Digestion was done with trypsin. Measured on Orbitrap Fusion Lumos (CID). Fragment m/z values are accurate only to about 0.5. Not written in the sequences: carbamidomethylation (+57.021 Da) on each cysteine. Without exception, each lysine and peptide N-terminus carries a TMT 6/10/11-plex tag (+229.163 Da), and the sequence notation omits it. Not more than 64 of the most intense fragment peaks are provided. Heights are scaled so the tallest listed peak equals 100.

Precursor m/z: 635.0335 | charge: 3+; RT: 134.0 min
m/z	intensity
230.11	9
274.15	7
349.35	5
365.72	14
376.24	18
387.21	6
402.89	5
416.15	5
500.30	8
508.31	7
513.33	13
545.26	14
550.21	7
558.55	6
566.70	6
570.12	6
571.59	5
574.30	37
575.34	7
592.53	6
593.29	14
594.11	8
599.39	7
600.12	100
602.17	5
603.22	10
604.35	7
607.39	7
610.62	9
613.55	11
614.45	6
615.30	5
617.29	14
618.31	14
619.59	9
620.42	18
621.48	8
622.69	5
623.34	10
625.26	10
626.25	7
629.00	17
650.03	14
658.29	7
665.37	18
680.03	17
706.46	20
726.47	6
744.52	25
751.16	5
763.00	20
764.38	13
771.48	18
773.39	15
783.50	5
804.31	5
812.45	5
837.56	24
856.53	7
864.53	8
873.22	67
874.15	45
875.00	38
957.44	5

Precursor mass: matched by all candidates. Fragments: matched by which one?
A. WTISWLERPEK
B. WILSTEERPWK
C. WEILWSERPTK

C

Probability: 99%
Annotation:
- y4(2+), 365.72
- y1, 376.24
- b2, 545.26
- y7(2+), 566.70
- y3, 574.30
- y3 iso1, 575.34
- y8(2+), 623.34
- prec-H2O(3+), 629.00
- b3, 658.29
- b8(2+), 665.37
- y9(2+), 680.03
- y10(2+), 744.52
- b10(2+), 764.38
- b4, 771.48
- b5, 957.44